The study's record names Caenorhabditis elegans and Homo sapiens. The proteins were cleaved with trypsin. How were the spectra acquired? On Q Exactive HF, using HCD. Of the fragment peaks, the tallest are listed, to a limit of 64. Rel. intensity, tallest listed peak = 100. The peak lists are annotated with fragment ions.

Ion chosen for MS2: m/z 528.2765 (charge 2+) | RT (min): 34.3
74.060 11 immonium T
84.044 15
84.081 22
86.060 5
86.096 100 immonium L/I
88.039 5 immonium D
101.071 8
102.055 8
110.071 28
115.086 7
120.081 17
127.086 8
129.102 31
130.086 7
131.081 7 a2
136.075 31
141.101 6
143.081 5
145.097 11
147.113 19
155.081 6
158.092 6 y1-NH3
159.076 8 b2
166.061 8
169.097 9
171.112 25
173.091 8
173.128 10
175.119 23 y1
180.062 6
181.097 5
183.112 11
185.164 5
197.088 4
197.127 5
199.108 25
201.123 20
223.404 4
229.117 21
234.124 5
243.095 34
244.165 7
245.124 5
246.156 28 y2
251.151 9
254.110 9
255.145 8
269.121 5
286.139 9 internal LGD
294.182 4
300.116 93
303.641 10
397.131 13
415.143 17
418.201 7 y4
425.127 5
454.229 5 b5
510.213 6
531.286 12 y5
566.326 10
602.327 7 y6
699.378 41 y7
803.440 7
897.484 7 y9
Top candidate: GTPTPALGDAR (99%)
Share of listed intensity explained: 30%
From protein: Ras-associating and dilute domain-containing protein (RADIL, Q96JH8)
Position in protein: 194-204
Order not fixed by the main ion series: G1-T2, P3-T4, G8-D9